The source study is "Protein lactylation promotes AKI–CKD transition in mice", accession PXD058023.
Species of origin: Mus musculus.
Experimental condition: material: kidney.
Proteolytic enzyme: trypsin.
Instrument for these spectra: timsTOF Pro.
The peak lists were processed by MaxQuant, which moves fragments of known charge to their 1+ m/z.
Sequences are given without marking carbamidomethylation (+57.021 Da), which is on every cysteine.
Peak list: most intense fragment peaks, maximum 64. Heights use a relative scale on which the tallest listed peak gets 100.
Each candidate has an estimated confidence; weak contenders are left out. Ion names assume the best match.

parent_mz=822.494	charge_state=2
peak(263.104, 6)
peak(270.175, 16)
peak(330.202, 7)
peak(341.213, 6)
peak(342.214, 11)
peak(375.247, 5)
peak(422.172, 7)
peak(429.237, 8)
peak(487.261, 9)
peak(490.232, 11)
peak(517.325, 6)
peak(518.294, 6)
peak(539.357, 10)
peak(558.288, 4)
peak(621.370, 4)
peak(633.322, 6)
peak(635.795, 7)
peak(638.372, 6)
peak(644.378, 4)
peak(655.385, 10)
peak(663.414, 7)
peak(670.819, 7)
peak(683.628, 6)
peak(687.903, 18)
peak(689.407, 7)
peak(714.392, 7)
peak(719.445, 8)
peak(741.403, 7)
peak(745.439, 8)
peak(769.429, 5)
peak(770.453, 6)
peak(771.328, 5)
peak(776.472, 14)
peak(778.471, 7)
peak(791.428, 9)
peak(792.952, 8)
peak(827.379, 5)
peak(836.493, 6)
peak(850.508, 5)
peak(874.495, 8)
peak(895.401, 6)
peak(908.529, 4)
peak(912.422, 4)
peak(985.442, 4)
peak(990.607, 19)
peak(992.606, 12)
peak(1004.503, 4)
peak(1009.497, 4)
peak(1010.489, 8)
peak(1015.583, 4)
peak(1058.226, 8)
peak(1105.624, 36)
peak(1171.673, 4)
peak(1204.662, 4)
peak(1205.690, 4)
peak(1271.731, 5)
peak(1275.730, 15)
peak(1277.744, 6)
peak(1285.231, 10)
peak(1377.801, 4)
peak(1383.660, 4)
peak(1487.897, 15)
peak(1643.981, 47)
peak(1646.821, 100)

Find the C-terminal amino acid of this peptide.
K, lysine.

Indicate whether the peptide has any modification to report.
Modified: yes (hydroxyisobutyrylation on K8).

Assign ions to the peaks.
y6 (719.445), y7 (776.472), y8 (990.607), y9 (1105.624), y11 (1275.730), y11++ (638.372), y12++ (687.903), y13 (1487.897), b6 (539.357), b11 (1171.673), b8-H2O (850.508), precursor (1643.981), int. VDK(+86.04) (429.237)

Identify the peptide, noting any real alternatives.
VGLVAVDK(+86.04)GVFVLNK (probable)

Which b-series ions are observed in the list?
b6 and b11.

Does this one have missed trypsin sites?
The peptide contains none.